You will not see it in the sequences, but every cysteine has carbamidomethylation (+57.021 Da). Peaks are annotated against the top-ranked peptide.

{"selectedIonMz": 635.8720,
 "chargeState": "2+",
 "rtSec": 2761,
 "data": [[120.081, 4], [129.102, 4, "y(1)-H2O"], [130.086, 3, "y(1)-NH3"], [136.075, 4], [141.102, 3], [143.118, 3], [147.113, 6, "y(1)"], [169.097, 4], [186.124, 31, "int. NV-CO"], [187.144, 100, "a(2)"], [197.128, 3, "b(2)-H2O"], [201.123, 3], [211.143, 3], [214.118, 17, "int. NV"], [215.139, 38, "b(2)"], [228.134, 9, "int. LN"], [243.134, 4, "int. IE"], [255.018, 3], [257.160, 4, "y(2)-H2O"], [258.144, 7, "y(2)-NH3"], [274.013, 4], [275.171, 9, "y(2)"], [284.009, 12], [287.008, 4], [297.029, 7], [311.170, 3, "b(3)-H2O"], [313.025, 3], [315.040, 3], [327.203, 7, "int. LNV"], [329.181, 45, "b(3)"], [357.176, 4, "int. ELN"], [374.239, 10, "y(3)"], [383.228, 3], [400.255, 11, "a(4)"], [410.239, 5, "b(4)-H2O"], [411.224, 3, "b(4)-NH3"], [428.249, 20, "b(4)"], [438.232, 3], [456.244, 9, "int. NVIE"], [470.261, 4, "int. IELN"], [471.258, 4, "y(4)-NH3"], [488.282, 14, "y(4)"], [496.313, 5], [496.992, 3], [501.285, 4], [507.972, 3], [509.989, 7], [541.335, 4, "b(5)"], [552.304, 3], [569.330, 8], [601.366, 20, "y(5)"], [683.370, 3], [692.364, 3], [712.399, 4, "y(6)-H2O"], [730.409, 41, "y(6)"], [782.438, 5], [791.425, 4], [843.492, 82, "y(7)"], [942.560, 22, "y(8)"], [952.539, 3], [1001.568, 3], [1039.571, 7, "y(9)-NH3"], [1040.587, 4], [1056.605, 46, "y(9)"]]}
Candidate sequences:
1) TLNVIELNVQK: confident, 99%
PTMs: none
Monoisotopic mass: 1269.7293 Da
Precursor mass error: +0.2 ppm
Intensity explained: 83%
Protein match: Syntaxin-11 (STX11, O75558)
Location: 241-251
Precursor neutral mass: 1269.729 Da
Order not fixed by the main ion series: T1-L2

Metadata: Material from Homo sapiens was analysed. Fragmentation type: HCD.